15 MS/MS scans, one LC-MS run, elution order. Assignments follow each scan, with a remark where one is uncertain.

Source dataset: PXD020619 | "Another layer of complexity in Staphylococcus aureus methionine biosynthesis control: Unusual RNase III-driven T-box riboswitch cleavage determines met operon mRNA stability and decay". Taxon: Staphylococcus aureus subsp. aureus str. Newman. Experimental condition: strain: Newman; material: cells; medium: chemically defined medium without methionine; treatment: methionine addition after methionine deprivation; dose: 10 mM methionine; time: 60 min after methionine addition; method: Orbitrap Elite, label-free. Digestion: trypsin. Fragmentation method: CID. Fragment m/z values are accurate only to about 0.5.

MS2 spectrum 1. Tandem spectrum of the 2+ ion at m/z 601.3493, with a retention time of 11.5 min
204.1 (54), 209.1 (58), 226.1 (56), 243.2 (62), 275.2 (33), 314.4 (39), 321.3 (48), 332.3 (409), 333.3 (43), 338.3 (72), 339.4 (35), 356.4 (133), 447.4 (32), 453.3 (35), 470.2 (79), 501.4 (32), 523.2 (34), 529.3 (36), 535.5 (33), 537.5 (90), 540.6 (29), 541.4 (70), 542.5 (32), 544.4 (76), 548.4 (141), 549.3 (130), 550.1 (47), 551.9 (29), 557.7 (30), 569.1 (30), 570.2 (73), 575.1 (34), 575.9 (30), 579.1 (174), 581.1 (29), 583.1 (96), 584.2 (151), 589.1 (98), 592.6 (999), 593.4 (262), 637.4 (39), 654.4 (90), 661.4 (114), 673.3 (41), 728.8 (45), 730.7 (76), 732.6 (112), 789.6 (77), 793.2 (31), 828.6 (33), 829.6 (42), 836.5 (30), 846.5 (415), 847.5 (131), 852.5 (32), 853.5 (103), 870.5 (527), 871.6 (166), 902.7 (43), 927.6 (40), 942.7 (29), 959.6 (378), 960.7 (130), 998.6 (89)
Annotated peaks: nothing assigned
Call: no confident match

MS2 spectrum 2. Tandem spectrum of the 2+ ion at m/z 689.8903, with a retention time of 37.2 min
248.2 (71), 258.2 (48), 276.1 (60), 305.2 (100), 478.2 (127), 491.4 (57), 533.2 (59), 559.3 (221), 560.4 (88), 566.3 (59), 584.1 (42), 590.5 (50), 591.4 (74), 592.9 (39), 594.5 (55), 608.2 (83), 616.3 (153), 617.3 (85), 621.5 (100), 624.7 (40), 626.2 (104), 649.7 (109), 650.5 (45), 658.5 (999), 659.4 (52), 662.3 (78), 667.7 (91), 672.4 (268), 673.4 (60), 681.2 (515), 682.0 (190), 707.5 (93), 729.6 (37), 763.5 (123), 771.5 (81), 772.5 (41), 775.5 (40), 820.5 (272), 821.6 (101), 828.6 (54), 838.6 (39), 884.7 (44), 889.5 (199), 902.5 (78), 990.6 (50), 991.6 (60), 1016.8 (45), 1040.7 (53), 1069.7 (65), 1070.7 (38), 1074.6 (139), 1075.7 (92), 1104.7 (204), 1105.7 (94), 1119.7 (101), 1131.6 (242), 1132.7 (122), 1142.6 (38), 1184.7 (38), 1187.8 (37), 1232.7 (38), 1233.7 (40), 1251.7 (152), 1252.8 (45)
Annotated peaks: y2 = 248.2, b4-NH3 = 478.2, y5 = 559.3, y5 isotope = 560.4, b5-H2O = 590.5, b5-NH3 = 591.4, y10^2 = 592.9, b5 = 608.2, y11^2 = 621.5, y6 = 672.4, y6 isotope = 673.4, precursor-H2O^2 = 681.2, b6 = 707.5, y7 = 771.5, y7 isotope = 772.5, b7 = 820.5, b7 isotope = 821.6, y8 = 884.7, a8 = 889.5, y9 = 1069.7, y9 isotope = 1070.7, b10 = 1131.6, b10 isotope = 1132.7, y10 = 1184.7, b11 = 1232.7
Call: HGDK[+57.0215]IVLPVDTK (prob. 0.60); else [+57.0215]-HGDKIVLPVDTK (prob. 0.10); else something unlisted (prob. 0.30)
The fragments leave the site open.

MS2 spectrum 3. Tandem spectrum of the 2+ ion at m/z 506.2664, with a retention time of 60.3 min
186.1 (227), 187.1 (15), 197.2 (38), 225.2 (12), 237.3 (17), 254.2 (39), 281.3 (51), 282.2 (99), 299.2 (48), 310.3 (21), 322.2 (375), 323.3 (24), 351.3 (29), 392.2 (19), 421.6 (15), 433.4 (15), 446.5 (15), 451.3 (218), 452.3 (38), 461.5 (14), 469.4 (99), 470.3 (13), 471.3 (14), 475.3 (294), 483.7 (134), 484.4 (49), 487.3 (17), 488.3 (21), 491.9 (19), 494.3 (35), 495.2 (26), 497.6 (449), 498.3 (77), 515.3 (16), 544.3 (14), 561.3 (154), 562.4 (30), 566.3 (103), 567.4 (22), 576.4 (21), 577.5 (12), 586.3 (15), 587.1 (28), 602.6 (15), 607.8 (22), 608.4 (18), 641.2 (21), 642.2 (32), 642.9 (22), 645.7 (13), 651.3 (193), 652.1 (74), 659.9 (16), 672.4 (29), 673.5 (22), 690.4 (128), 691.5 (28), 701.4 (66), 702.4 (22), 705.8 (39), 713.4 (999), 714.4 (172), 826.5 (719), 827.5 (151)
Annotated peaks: b1 = 186.1, b2-H2O = 281.3, b2-NH3 = 282.2, b2 = 299.2, y2 = 322.2, y3 = 451.3, y3 isotope = 452.3, precursor-H2O^2 = 497.6, b4 = 561.3, b4 isotope = 562.4, y4 = 566.3, y4 isotope = 567.4, b5-H2O = 672.4, b5 = 690.4, b5 isotope = 691.5, y5 = 713.4, y5 isotope = 714.4, y6 = 826.5, y6 isotope = 827.5
Call: [+57.0215]-KLFDEFR (prob. 0.50); else K[+57.0215]LFDEFR (prob. 0.40)
The fragments leave the site open.

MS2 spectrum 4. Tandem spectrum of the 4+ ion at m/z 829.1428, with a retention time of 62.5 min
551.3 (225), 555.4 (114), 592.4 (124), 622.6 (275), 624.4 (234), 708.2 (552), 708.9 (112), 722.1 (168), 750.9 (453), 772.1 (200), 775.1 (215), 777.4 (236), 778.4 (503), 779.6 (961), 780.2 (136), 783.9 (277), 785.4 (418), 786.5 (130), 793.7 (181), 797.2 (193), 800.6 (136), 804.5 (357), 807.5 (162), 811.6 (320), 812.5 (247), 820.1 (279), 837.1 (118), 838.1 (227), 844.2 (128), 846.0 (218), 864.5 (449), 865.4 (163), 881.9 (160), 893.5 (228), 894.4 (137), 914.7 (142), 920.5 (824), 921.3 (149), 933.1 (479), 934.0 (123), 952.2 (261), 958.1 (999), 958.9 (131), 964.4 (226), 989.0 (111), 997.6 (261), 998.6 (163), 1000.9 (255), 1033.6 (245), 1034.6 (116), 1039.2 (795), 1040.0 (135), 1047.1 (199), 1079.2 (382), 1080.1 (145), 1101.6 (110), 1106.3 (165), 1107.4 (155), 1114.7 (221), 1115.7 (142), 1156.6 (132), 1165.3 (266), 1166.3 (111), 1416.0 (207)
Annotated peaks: b5 = 555.4, y4 = 592.4, y16^3 = 622.6, y6 = 778.4, b7 = 785.4, b7 isotope = 786.5, b14^2 = 793.7, y15^2 = 864.5, y23^3 = 881.9, y7 = 893.5, y7 isotope = 894.4, y24^3 = 920.5, y16^2 = 933.1, y25^3 = 958.1, y8 = 964.4, y17^2 = 997.6, y27^3 = 1039.2, y18^2 = 1079.2, y9 = 1101.6, y19^2 = 1114.7, b11 = 1156.6, y20^2 = 1165.3
Call: VVDKLDDQATAYEHGDIVIEHADGEKC[+57.0215]ER with an M+1 precursor (prob. 0.99)

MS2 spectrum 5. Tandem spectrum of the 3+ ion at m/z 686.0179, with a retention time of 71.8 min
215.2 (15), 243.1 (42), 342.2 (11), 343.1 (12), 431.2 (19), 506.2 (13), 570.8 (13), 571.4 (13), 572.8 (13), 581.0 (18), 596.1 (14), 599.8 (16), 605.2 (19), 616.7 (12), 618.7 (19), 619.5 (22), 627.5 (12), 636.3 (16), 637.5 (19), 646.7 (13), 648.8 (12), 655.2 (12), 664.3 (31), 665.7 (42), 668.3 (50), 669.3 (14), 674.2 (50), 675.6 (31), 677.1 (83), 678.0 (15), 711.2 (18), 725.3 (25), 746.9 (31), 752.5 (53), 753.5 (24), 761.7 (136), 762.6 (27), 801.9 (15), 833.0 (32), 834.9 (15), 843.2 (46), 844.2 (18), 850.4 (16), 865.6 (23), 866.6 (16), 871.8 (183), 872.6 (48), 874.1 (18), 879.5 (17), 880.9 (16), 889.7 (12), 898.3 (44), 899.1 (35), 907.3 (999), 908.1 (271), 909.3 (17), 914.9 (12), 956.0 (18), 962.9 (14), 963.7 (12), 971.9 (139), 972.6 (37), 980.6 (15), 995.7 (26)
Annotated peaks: b2 = 243.1, y14-H2O^2 = 752.5, y14^2 = 761.7, y15^2 = 843.2, y16^2 = 871.8, y17^2 = 907.3, y18^2 = 971.9
Call: IEAGYTQDTMAQTIGLSKK with an M+1 precursor (prob. 0.45); else IEAGYTQ[+0.9840]DTMAQTIGLSKK (prob. 0.35); else something unlisted (prob. 0.20)
The extra dalton could be deamidation or an isotope peak.

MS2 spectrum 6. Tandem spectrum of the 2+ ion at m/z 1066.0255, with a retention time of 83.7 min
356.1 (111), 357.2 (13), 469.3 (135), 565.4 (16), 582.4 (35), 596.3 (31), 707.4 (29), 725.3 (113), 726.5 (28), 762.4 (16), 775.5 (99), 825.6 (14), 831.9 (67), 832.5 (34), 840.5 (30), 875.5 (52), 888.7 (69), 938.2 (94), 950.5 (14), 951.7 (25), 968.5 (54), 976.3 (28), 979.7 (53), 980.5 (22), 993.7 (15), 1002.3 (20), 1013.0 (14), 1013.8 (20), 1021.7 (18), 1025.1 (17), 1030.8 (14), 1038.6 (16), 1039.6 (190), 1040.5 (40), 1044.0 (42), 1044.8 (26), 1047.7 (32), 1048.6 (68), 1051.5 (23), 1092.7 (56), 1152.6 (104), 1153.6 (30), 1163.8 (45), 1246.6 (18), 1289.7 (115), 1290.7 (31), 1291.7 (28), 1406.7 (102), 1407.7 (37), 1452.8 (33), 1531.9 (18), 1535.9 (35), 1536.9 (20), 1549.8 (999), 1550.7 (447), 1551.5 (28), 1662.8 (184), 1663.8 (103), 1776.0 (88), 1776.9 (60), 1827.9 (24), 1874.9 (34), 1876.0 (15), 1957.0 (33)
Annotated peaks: b3 = 356.1, b3 isotope = 357.2, b4 = 469.3, b5 = 582.4, y4 = 596.3, y5-H2O = 707.4, y5 = 725.3, y5 isotope = 726.5, y12^2 = 775.5, b7-NH3 = 825.6, y13^2 = 831.9, y6 = 840.5, y14^2 = 888.7, y15^2 = 938.2, y7-H2O = 950.5, a8 = 951.7, y7 = 968.5, b8 = 979.7, b8 isotope = 980.5, y16^2 = 1002.3, y8 = 1039.6, y8 isotope = 1040.5, b9 = 1092.7, y9 = 1152.6, y9 isotope = 1153.6, b10 = 1163.8, y10 = 1289.7, y10 isotope = 1290.7, b12 = 1406.7, b12 isotope = 1407.7, y11 = 1452.8, b13 = 1535.9, b13 isotope = 1536.9, y12 = 1549.8, y12 isotope = 1550.7, y13 = 1662.8, y13 isotope = 1663.8, y14 = 1776.0, y14 isotope = 1776.9, b15 = 1827.9, y15 = 1874.9, y15 isotope = 1876.0, b16 = 1957.0
Call: [+57.0215]-AQVILPYHLAQDEYEER (prob. 0.70); else something unlisted (prob. 0.30)

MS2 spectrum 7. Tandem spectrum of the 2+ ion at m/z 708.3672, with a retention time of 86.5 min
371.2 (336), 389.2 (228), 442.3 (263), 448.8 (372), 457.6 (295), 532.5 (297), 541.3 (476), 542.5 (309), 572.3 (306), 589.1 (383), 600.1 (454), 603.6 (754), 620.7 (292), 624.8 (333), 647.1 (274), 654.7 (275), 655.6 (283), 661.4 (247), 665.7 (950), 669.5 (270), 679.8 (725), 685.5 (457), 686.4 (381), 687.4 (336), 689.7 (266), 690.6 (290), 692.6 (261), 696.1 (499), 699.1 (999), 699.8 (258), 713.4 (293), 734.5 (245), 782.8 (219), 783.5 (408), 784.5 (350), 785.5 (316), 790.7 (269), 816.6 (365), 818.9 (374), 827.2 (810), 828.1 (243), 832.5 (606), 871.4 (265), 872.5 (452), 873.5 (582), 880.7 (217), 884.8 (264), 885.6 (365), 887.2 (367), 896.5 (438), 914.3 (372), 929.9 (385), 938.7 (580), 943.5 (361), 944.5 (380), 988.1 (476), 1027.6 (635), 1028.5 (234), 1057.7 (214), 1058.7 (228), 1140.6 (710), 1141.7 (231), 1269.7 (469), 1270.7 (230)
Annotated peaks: y3 = 389.2, y5 = 589.1, b5 = 600.1, precursor-H2O^2 = 699.1, b6 = 713.4, y7 = 816.6, b7 = 827.2, b7 isotope = 828.1, b8 = 914.3, b9 = 1027.6, b9 isotope = 1028.5, y9 = 1057.7, b10 = 1140.6, b10 isotope = 1141.7, b11 = 1269.7, b11 isotope = 1270.7
Call: M[+15.9949]D[-18.0106]NQLINSIIEK (prob. 0.85); else something unlisted (prob. 0.15)

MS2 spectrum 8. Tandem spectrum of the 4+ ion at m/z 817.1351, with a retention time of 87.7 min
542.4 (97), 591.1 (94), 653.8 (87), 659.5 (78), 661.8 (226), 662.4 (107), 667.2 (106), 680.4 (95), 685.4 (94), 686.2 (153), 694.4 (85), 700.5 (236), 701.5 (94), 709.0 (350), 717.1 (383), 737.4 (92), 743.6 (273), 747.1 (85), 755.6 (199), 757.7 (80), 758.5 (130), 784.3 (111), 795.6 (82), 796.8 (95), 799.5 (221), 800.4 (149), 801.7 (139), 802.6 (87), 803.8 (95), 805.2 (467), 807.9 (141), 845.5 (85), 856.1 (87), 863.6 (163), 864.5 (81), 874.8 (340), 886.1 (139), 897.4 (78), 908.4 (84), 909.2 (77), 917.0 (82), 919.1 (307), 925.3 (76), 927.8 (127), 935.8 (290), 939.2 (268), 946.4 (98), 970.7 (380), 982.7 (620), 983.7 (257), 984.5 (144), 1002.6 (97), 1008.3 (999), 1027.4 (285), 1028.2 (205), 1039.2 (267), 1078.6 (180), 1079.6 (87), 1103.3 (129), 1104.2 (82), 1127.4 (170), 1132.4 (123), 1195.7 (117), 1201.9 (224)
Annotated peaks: y5 = 542.4, b6 = 662.4, y7 = 700.5, y7 isotope = 701.5, b12^2 = 717.1, b20^3 = 757.7, y8 = 863.6, y8 isotope = 864.5, b23^3 = 874.8, b15^2 = 886.1, y17^2 = 917.0, b16^2 = 935.8, b21^2 = 1201.9
Call: HTTQHGYTEM[+15.9949]MVPQLVNADTMYGTGQLPK with an M+1 precursor (prob. 0.35); else HTTQHGYTEMM[+15.9949]VPQLVNADTMYGTGQLPK with an M+1 precursor (prob. 0.35); else HTTQHGYTEMMVPQLVNADTM[+15.9949]YGTGQLPK with an M+1 precursor (prob. 0.10); else something unlisted (prob. 0.20)
The fragments leave the site open.

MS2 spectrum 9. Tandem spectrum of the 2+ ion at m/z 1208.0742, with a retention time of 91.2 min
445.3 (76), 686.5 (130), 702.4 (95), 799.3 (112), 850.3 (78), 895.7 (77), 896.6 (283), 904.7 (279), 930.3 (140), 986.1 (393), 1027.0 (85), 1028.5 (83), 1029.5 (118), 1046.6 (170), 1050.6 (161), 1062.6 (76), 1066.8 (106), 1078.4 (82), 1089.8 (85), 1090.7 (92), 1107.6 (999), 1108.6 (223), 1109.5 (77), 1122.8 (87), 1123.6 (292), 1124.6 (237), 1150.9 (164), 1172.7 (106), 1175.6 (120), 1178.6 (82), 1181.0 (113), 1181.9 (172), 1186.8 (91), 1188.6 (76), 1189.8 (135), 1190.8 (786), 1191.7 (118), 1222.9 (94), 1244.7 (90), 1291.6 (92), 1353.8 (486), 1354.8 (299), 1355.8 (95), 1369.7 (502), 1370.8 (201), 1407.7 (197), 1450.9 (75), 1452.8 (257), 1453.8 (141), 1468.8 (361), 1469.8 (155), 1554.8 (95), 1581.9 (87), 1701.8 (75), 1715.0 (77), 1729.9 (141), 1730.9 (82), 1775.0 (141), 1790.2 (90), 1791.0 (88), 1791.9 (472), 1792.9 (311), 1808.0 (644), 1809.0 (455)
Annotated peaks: b4 = 445.3, y6 = 686.5, y16-H2O^2 = 895.7, y16^2 = 904.7, y17^2 = 986.1, b9-H2O = 1028.5, b9-NH3 = 1029.5, b9 = 1046.6, y18^2 = 1050.6, y19^2 = 1107.6, y10 = 1123.6, y10 isotope = 1124.6, b10-H2O = 1175.6, y12 = 1369.7, y12 isotope = 1370.8, y13-H2O = 1450.9, y13 = 1468.8, y13 isotope = 1469.8, y14 = 1581.9, a15 = 1701.8, b15 = 1729.9, b15 isotope = 1730.9, y16 = 1808.0, y16 isotope = 1809.0
Call: NSNEYPEIVFVGNH[+15.9949]LSSTYTK (prob. 0.55); else something unlisted (prob. 0.45)

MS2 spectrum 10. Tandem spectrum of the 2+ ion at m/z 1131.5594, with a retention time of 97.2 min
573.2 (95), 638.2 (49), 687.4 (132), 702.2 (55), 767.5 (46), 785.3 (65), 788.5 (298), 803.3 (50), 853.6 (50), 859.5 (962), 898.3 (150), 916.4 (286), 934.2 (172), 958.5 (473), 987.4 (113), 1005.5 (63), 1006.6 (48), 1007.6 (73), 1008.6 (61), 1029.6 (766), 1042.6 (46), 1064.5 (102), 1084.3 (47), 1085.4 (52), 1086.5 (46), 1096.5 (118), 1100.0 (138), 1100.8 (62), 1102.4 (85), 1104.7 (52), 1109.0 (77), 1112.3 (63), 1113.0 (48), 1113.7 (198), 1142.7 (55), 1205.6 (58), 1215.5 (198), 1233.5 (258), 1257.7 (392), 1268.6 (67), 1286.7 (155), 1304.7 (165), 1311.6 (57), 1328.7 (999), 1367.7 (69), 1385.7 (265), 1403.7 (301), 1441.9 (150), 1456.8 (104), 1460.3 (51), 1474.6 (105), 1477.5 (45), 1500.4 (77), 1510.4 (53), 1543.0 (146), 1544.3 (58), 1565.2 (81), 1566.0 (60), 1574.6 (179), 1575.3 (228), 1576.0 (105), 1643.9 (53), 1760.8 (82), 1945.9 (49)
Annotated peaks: nothing assigned
Call: not identified

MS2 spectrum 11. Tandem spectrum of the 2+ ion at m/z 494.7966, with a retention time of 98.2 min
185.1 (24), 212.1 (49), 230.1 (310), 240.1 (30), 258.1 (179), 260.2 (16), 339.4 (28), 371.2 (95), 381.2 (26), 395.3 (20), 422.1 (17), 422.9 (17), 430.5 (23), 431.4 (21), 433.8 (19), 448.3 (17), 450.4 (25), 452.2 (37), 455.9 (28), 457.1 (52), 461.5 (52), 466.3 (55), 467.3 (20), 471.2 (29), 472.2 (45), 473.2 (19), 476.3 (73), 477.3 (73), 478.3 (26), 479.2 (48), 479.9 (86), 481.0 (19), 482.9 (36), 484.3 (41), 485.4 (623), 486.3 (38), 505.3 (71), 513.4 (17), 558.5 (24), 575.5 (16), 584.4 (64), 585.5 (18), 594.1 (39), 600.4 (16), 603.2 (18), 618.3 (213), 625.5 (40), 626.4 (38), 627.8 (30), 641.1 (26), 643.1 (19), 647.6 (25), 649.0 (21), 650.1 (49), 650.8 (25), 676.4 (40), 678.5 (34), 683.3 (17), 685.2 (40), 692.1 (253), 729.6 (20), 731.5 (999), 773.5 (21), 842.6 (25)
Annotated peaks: a2 = 230.1, b2-H2O = 240.1, b2 = 258.1, y2 = 260.2, b3 = 371.2, b4-H2O = 466.3, b4-H2O isotope = 467.3, b4 = 484.3, precursor-H2O^2 = 485.4, y4 = 505.3, y5 = 618.3, y6 = 731.5, b7 = 842.6
Call: [+57.0215]-SILINMIK (prob. 0.75); else something unlisted (prob. 0.25)

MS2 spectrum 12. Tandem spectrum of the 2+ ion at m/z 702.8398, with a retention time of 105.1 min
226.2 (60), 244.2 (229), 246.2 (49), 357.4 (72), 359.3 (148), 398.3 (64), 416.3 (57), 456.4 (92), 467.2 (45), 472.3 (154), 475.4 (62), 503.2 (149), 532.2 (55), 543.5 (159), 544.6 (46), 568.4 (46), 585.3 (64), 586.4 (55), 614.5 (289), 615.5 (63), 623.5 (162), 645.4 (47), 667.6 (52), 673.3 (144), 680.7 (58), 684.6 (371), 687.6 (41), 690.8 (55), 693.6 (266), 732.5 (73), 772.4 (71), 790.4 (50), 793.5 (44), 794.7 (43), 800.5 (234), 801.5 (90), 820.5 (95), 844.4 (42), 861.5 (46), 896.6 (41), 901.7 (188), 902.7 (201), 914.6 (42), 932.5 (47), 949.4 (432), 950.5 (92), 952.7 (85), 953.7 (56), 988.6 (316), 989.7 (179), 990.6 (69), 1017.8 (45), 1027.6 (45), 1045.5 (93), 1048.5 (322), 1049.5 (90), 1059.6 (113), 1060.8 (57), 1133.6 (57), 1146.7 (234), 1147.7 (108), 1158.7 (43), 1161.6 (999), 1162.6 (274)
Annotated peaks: y2-H2O = 226.2, y2 = 244.2, y3 = 357.4, y4 = 456.4, b4 = 503.2, a5 = 532.2, y5-NH3 = 568.4, y5 = 585.3, a6 = 645.4, b6 = 673.3, y6 = 732.5, b7 = 820.5, y8 = 902.7, b8 = 949.4, b8 isotope = 950.5, y9 = 1017.8, b9 = 1048.5, b9 isotope = 1049.5, a10 = 1133.6, y10 = 1146.7, y10 isotope = 1147.7, b10 = 1161.6, b10 isotope = 1162.6
Call: M[+15.9949]E[-18.0106]EDGLFEVLPK (prob. 0.80); else M[+15.9949]EE[-18.0106]DGLFEVLPK (prob. 0.05)
The fragments leave the site open.

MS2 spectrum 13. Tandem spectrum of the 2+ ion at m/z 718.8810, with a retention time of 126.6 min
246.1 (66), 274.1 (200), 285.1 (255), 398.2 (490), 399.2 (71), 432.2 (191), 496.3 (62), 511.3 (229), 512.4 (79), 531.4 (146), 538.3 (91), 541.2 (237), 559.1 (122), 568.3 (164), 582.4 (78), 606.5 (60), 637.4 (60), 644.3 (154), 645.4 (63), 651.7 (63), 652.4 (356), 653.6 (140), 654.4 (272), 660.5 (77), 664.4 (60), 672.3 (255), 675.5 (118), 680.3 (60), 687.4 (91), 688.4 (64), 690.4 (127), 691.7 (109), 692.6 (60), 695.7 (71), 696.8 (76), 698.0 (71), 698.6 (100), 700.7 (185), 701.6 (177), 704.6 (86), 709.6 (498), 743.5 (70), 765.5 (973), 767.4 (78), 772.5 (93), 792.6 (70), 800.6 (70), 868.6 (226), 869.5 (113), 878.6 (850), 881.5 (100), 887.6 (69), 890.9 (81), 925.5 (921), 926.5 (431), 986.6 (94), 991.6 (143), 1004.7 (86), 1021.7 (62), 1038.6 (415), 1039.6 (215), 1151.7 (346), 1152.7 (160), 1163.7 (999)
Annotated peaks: a2 = 246.1, b2 = 274.1, y8^2 = 496.3, a5 = 531.4, y4 = 538.3, b5-H2O = 541.2, y10^2 = 582.4, a6 = 644.3, y5 = 652.4, y5 isotope = 653.6, b6-H2O = 654.4, b6 = 672.3, y11^2 = 675.5, precursor-H2O^2 = 709.6, y6 = 765.5, b7-H2O = 767.4, y7 = 878.6, b8-H2O = 881.5, y8 = 991.6, y10 = 1163.7
Call: SWN[+0.9840]GLIINYLSR (prob. 0.98)

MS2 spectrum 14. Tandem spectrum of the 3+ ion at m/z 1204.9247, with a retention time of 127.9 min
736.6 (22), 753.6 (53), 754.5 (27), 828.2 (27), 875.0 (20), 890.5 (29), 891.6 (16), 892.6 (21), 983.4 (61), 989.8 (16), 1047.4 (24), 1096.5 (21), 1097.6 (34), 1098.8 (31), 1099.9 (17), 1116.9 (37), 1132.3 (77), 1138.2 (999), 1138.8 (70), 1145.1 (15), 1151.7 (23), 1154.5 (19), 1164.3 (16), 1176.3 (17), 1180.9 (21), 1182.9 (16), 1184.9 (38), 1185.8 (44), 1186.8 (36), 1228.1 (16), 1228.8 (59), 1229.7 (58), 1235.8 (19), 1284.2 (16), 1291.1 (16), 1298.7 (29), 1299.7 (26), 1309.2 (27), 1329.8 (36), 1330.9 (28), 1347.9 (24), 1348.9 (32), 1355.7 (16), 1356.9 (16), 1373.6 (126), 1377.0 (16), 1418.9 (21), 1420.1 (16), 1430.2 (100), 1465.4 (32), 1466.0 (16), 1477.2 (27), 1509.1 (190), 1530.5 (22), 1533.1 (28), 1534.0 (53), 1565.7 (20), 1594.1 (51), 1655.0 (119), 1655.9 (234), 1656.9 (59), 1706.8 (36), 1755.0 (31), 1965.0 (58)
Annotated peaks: y19^2 = 1047.4, b21-H2O^2 or y31^3 = 1138.2, y24^2 = 1373.6, y25^2 = 1430.2, b27^2 = 1477.2, y27^2 = 1509.1, y31^2 = 1706.8
Call: SIPQGISALFQYDVDATLEEN[+0.9840]KAQM[+15.9949]ADSVNNVK (prob. 0.40); else SIPQGISALFQYDVDATLEENKAQM[+15.9949]ADSVN[+0.9840]NVK (prob. 0.15); else SIPQGISALFQYDVDATLEENKAQM[+15.9949]ADSVNN[+0.9840]VK (prob. 0.15); else SIPQGISALFQYDVDATLEENKAQ[+0.9840]M[+15.9949]ADSVNNVK (prob. 0.10); else something unlisted (prob. 0.20)

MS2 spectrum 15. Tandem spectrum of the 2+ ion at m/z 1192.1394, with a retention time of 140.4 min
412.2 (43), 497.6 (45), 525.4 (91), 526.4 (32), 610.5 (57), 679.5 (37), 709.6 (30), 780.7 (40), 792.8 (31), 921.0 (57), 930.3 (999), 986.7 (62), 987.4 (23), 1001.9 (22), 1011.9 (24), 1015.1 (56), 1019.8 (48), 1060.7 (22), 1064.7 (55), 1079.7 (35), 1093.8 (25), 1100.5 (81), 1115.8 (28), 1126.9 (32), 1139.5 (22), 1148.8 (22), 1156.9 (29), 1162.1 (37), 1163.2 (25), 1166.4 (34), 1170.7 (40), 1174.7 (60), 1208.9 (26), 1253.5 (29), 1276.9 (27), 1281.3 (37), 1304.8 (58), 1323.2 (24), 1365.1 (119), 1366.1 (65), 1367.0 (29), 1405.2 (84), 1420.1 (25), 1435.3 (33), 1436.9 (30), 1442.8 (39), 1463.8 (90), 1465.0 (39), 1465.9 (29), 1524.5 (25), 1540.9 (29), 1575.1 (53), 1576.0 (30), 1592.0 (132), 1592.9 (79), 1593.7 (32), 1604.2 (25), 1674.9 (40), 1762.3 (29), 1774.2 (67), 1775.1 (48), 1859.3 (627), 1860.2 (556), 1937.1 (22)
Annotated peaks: a6 = 497.6, b6 = 525.4, b6 isotope = 526.4, y5 = 610.5, b8 = 679.5, y6 = 709.6, y7 = 780.7, b9 = 792.8, y18^2 = 930.3, y19^2 = 986.7, b11-H2O = 1001.9, b11 = 1019.8, y10 = 1079.7, y22^2 = 1100.5, a14 = 1276.9, b14 = 1304.8, y13 = 1365.1, y13 isotope = 1366.1, b15 = 1420.1, y14 = 1463.8, y14 isotope = 1465.0, y15-NH3 = 1575.1, y15-NH3 isotope = 1576.0, y15 = 1592.0, y15 isotope = 1592.9, b17 = 1604.2, b18 = 1674.9, b19 = 1774.2, b19 isotope = 1775.1, y18 = 1859.3, y18 isotope = 1860.2, b20 = 1937.1
Call: AIAVGIPGIQVD[-18.0106]GMDALAVYQATK (prob. 0.70); else AIAVGIPGIQVDGMD[-18.0106]ALAVYQATK (prob. 0.15); else something unlisted (prob. 0.15)
The fragments leave the site open.